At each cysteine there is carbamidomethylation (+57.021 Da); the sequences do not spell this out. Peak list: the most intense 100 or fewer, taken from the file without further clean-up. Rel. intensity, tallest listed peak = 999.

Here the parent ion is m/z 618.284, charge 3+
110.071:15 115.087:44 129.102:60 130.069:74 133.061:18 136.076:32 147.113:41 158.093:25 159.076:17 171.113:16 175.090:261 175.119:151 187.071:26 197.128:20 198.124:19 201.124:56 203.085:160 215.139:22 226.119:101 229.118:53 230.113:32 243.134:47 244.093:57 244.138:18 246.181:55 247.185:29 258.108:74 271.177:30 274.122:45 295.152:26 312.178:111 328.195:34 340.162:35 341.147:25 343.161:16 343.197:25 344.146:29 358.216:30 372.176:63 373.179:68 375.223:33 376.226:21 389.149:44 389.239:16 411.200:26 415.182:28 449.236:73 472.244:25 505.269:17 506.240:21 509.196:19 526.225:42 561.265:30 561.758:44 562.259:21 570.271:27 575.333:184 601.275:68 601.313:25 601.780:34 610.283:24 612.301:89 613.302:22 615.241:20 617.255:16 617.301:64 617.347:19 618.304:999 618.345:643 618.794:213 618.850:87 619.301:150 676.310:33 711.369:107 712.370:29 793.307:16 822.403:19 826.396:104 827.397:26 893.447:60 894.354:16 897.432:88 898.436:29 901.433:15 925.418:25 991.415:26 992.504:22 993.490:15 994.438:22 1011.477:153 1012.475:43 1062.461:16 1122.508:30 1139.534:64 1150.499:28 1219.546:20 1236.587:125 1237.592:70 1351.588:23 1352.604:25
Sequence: MAADIDPQNADVYHHR [99%]
Chemical formula: C78H117N25O26S
Calculated mass: 1851.8322 Da
Protein: Mitochondrial import receptor subunit TOM70 (TOMM70, O94826)
Species: Homo sapiens
Order not shown by the fragments: M1-A2
Matched peaks: 110.07 Imm-H; 136.08 Imm-Y; 158.09 y1-NH3; 159.08 AD-CO internal; 175.09 a2; 175.12 y1; 187.07 AD internal; 198.12 PQ-CO internal; 201.12 DI-CO internal; 203.09 b2; 226.12 PQ internal; 229.12 DI internal; 258.11 AAD internal; 274.12 b3; 295.15 y2-NH3; 312.18 y2; 340.16 PQN internal; 341.15 DPQ internal; 344.15 DID internal; 389.15 b4; 411.20 PQNA internal; 415.18 ADID internal; 449.24 y3; 506.24 y8^2; 526.23 PQNAD internal; 561.27 y9-H2O^2; 561.76 y9-NH3^2; 562.26 y9-NH3^2 isotope; 570.27 y9^2; 610.28 y10-NH3^2; 612.30 y4; 613.30 y4 isotope; 676.31 y11^2; 711.37 y5; 712.37 y5 isotope; 826.40 y6; 827.40 y6 isotope; 897.43 y7; 898.44 y7 isotope; 1011.48 y8; 1012.48 y8 isotope; 1122.51 y9-NH3; 1139.53 y9; 1236.59 y10; 1237.59 y10 isotope

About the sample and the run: Species: Homo sapiens. Sample conditions: clinical group: histologically normal; time: adult; material: retina; extract: basic reversed-phase peptide fractionation; method: basic reversed-phase fractionation, LTQ Orbitrap Elite; fraction: 23. Frag. method: HCD.